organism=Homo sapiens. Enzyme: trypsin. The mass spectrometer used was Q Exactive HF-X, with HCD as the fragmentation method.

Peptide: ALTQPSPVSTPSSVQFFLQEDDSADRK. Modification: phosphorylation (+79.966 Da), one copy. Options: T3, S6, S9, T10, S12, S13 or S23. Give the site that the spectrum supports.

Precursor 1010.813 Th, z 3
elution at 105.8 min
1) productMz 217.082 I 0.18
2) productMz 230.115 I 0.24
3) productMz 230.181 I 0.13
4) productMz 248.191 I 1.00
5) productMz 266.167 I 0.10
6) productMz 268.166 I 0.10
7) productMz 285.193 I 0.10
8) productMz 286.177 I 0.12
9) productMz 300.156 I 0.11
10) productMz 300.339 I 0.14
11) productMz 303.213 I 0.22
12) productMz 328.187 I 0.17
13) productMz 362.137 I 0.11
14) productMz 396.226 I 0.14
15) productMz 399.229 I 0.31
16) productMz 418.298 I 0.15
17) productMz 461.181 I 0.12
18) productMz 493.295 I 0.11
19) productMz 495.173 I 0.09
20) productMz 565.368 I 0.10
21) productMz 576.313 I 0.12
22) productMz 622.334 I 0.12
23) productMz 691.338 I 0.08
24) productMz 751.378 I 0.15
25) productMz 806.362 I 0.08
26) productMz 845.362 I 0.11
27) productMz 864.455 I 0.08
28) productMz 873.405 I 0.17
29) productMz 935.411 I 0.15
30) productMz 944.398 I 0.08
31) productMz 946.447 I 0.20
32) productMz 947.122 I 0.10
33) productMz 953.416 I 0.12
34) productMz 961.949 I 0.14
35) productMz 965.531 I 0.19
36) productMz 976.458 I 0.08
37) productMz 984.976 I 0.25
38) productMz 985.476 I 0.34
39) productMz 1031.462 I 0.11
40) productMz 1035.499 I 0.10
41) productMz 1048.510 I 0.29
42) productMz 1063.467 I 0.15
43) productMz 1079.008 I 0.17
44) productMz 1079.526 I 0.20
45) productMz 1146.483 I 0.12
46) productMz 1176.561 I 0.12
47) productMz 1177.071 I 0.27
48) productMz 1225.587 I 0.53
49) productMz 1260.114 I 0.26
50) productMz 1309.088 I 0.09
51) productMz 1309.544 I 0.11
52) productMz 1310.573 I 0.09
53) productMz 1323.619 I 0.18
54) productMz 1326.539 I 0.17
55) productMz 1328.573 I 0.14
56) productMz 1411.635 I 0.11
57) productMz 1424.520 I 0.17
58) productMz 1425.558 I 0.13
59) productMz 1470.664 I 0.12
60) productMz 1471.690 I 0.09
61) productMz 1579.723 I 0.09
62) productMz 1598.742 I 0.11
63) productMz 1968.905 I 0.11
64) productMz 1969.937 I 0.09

Agreement with b3 at 286.177 and y23^2 at 1309.088 is found for S6 but not for T3. When tested against y19^2 at 1079.008 and y21^2 at 1177.071, the placement at S6 holds and the placement at S9 does not. The modification must be on S6, not on T10, to fit y18^2 at 1035.499, y19^2 at 1079.008 and y21^2 at 1177.071. ALTQPS(+79.97)PVSTPSSVQFFLQEDDSADRK, modified at S6.

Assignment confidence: near certain
What each peak is:
268.166 b3-18
286.177 b3
303.213 y2
396.226 b4-18
461.181 internal PS(+79.97)PV
576.313 y5
691.338 y6
806.362 y7
935.411 y8
944.398 b9-17
976.458 y17-17^2
984.976 y17^2
985.476 y17^2 13C
1035.499 y18^2
1063.467 y9
1079.008 y19^2
1176.561 y10
1177.071 y21^2
1260.114 y23-98^2
1309.088 y23^2
1323.619 y11
1470.664 y12
1471.690 y26-17^2
1598.742 y13
1968.905 y17